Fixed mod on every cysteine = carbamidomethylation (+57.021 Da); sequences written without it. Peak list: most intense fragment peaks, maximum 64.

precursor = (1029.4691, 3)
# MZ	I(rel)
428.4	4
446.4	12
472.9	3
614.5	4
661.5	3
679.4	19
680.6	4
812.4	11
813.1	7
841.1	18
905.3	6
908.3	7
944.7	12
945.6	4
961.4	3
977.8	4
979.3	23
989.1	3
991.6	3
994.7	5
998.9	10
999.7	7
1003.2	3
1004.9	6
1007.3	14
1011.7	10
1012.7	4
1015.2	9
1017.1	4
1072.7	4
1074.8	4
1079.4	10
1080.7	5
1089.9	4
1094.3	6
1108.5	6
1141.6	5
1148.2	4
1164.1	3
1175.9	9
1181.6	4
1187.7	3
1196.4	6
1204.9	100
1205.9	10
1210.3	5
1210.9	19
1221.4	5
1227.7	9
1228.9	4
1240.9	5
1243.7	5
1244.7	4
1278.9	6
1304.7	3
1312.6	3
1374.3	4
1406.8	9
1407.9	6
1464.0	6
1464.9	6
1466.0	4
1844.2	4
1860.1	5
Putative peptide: GLP[Oxidation]GPP[Oxidation]GAP[Oxidation]GPQGFQGP[Oxidation]PGEPGEP[Oxidation]GGSGPM[Oxidation]GPR
Posterior probability: 15%
Other possibilities: GLP[Oxidation]GP[Oxidation]PGAP[Oxidation]GPQGFQGPP[Oxidation]GEPGEP[Oxidation]GGSGPM[Oxidation]GPR, probability 15%; something else, probability 70%
The doubt is over which residue is modified.
Interpreted peaks for the first candidate:
472.9 y(10)^2
614.5 y(13)^2
661.5 b(8)-H2O
679.4 b(8)
680.6 b(8) M+1
812.4 y(17)^2
841.1 y(18)^2
905.3 y(19)^2
944.7 y(10)
945.6 y(10) M+1
979.3 b(21)^2
998.9 b(22)-H2O^2 or y(21)-NH3^2
1007.3 y(21)^2
1074.8 b(12)
1204.9 y(25)^2
1227.7 y(13)
1278.9 b(14)
1406.8 b(15)
1407.9 b(15) M+1
1464.0 b(16)
1464.9 b(16) M+1
1860.1 b(20)

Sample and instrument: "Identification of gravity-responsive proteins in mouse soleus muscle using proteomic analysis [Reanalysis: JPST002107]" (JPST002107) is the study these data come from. The analysed material came from Mus musculus. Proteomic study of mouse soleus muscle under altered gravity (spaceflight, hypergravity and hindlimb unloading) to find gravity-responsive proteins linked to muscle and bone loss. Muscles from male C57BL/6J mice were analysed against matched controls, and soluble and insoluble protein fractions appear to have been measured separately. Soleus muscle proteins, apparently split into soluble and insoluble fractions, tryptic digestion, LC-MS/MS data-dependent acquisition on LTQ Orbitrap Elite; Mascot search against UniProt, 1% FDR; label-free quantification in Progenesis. Conditions of this sample: strain: C57BL/6J; material: soleus muscle; treatment: hypergravity. Enzyme: trypsin. These spectra were measured on LTQ Orbitrap Elite. The fragment scans are low resolution (about ±0.5 m/z).